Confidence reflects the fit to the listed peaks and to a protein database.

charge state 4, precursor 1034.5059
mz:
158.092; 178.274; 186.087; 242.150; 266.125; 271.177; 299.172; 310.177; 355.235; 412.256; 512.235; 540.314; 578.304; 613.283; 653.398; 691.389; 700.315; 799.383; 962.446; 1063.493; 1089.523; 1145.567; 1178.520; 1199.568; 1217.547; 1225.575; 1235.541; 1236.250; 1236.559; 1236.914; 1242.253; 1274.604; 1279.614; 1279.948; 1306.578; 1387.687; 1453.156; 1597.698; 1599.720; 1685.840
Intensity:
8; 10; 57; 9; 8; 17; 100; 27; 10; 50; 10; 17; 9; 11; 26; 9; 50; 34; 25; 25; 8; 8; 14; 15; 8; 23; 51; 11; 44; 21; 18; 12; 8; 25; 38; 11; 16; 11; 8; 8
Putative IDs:
1. [+43.0058]-AALLQLLAQHQPQDDPKREGGIDYQAGDTYVSTSDYK [0.90]
Calculated monoisotopic mass: 4133.9930 Da
Precursor error: +0.4 ppm
Matched intensity: 77%
Cleavages seen: 18 of 36
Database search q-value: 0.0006
Species: Homo sapiens
Fragment ions: 310.177 y2 | 512.235 y4 | 613.283 y5 | 700.315 y6 | 799.383 y7 | 962.446 y8 | 1063.493 y9 | 1178.520 y10 | 1235.541 y11 | 1306.578 y12 | 1597.698 y14 | 1225.575 y22++ | 1453.156 y26++ | 1279.614 y34+++ | 186.087 b2 | 299.172 b3 | 412.256 b4 | 540.314 b5 | 653.398 b6 | 158.092 a2 | 271.177 a3 | 242.150 int. LQ | 266.125 int. QH | 355.235 int. LLQ | 1279.948 y34+++ isotope

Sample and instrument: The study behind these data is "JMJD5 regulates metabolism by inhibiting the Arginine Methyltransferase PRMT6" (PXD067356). Species in the dataset: Homo sapiens and Mus musculus. Experimental condition: genotype: JMJD5 catalytically dead mutant. Protein cleavage by trypsin. Instrument: Orbitrap Fusion Lumos, HCD.